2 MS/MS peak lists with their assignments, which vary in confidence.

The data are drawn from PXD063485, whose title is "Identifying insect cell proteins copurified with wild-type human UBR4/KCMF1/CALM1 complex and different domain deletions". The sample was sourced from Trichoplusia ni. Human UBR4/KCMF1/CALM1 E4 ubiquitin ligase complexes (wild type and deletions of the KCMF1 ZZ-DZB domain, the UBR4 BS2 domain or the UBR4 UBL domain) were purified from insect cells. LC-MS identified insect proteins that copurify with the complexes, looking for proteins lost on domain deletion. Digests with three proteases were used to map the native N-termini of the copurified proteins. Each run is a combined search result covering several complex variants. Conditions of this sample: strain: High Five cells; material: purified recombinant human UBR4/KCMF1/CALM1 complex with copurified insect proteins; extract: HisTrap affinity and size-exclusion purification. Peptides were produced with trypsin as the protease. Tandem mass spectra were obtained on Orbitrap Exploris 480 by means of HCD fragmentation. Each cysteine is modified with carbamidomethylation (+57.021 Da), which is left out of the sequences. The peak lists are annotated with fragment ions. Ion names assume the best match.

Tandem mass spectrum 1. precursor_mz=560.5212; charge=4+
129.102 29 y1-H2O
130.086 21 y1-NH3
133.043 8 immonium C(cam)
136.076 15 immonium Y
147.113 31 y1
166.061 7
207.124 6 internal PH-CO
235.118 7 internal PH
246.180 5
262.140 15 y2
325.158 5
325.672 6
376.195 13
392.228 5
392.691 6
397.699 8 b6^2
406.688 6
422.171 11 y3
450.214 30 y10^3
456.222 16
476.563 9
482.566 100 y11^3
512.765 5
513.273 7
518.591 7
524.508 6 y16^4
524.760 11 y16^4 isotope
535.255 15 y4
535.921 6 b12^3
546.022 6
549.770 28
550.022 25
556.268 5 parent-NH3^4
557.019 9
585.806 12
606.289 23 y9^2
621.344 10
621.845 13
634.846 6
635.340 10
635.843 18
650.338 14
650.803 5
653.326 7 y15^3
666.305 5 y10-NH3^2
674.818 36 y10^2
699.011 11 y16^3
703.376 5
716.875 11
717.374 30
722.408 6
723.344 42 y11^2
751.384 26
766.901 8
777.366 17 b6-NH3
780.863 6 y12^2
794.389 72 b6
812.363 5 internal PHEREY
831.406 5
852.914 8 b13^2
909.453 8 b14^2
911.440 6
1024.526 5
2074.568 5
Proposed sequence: [Carbamyl]-THRLQDPHEREYVLCDK
Est. probability: 60%
Measured neutral mass: 2238.056 Da

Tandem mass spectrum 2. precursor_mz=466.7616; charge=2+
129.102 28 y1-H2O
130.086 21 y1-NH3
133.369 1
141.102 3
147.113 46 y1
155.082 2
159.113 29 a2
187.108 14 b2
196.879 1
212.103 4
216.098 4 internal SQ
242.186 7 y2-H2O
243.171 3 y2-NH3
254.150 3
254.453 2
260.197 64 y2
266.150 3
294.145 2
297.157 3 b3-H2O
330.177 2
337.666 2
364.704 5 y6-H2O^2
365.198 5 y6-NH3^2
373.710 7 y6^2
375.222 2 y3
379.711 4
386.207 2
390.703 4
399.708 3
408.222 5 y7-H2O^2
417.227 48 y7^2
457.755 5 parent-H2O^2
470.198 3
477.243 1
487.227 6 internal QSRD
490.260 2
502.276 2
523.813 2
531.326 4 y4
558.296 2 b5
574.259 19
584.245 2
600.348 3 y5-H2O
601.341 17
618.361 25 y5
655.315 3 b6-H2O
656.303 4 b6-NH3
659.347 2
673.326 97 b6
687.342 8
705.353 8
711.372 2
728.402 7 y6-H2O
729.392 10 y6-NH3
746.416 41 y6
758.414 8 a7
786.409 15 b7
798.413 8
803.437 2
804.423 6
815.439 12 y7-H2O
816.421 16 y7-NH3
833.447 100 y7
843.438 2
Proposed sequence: VSQSRDLK
Est. probability: 99%
Molecular formula: C38H69N13O14
Error: -0.1 ppm
Source protein: Brahma-associated protein of 60 kDa isoform X1 (LOC113508807, A0A7E5X4V9)
Species: Trichoplusia ni
Measured neutral mass: 931.509 Da
Cleavage: one end was not made by the enzyme